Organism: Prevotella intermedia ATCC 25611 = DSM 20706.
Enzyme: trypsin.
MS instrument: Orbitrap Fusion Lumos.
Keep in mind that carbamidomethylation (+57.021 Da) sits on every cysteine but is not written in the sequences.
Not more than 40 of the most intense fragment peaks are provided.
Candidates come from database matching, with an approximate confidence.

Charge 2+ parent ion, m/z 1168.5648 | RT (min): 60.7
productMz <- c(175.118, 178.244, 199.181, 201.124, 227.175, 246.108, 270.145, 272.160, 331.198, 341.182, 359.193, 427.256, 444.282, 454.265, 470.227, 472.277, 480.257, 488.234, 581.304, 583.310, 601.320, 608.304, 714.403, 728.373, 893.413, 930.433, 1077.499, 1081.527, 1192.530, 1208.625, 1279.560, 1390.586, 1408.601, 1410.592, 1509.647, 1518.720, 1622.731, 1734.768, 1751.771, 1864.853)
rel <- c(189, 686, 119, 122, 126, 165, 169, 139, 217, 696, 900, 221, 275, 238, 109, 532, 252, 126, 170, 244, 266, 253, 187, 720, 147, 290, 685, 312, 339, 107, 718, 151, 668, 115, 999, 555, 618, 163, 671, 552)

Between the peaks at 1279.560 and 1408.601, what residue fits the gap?
The gap equals 129.041 and corresponds to glutamate (E), which has a residue mass of 129.043.

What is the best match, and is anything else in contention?
ISSAIIELTESDFSDFTGFTR (99%)

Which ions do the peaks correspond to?
m/z 175.118: y1
m/z 199.181: internal II-CO
m/z 201.124: b2
m/z 227.175: internal II
m/z 246.108: internal SSA
m/z 270.145: b3-H2O
m/z 272.160: internal SAI
m/z 331.198: a4
m/z 341.182: b4-H2O
m/z 359.193: b4
m/z 427.256: internal AIIE
m/z 444.282: a5
m/z 454.265: b5-H2O
m/z 472.277: b5
m/z 480.257: y4
m/z 581.304: y5
m/z 714.403: b7
m/z 728.373: y6
m/z 930.433: y8
m/z 1077.499: y9
m/z 1192.530: y10
m/z 1279.560: y11
m/z 1390.586: y12-H2O
m/z 1408.601: y12
m/z 1509.647: y13
m/z 1622.731: y14
m/z 1751.771: y15
m/z 1864.853: y16